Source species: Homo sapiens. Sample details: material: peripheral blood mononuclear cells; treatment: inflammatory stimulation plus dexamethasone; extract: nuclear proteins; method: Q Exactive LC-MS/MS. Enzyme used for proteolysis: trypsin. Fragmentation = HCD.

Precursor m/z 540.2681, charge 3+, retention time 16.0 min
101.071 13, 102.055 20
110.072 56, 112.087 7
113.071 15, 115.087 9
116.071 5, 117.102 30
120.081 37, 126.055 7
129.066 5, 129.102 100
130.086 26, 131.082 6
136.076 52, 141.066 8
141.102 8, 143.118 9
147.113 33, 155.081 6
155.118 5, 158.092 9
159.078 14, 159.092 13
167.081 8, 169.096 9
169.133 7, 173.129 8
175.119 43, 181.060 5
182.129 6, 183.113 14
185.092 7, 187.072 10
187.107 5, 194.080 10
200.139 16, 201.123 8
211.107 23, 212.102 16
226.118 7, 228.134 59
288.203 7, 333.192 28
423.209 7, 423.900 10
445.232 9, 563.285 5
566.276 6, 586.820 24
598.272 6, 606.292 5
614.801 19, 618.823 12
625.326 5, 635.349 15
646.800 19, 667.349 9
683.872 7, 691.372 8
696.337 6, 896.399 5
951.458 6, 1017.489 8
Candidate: VQVPNM(+15.99)QDKTEWK (99%)
Mods: oxidation on M6; Theoretical neutral mass: 1617.7821 Da; Explained intensity: 41%; Bond coverage: 7 of 12; Species: Homo sapiens; Precursor neutral mass: 1617.782 Da; Stretches of unproven order: V1-Q2, N5-D8, T10-E11
Fragment annotation: 101.071 = immonium Q, 102.055 = immonium E, 129.102 = y1-H2O, 130.086 = y1-NH3, 147.113 = y1, 159.092 = immonium W, 200.139 = a2, 211.107 = b2-NH3, 228.134 = b2, 333.192 = y2, 563.285 = y4, 566.276 = y9-CH4SO²⁺, 598.272 = y9²⁺, 614.801 = y10-CH4SO²⁺, 646.800 = y10²⁺, 691.372 = y5, 696.337 = y11²⁺